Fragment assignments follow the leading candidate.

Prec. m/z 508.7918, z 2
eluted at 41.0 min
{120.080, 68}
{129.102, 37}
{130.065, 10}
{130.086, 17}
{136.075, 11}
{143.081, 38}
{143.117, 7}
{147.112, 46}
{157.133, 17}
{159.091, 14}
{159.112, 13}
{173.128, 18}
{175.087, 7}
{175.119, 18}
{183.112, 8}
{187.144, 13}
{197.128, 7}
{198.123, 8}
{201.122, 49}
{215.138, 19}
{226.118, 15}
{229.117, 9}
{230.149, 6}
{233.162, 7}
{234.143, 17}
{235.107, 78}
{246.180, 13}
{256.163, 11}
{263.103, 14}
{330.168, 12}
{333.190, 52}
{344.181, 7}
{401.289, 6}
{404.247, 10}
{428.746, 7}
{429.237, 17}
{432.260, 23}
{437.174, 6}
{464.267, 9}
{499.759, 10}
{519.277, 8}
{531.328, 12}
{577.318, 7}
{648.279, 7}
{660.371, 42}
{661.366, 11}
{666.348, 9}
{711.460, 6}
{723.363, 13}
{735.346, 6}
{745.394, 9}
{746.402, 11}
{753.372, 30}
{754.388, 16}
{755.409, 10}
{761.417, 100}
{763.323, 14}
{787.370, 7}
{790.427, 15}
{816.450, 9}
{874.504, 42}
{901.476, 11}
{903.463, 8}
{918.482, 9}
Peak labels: 147.112 [y1 +K], 333.190 [y2 +W], 432.260 [y3 +V], 531.328 [y4 +V], 660.371 [y5 +E], 761.417 [y6 +T], 874.504 [y7 +L], 143.081 [b2 +AA], 256.163 [b3 +L], 129.102 [y1-H2O], 130.086 [y1-NH3], 428.746 [y7-H2O(2+)], 429.237 [y7-NH3(2+)], 464.267 [y8-H2O(2+)], 330.168 [TEV internal], 344.181 [LTE internal], 159.091 [W immonium]
Top hit: AALTEVVWK (confidence 99%)
Theoretical neutral mass: 1015.5702 Da
Matched intensity: 42%
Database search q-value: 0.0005
Neutral mass: 1015.569 Da
Order not shown by the fragments: none

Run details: Material from Caenorhabditis elegans was analysed. The sample: material: embryos; treatment: heat stress (26 °C); extract: GFP-Trap immunoprecipitation. The digesting enzyme was trypsin. Instrument and fragmentation method: Orbitrap Exploris 480, HCD.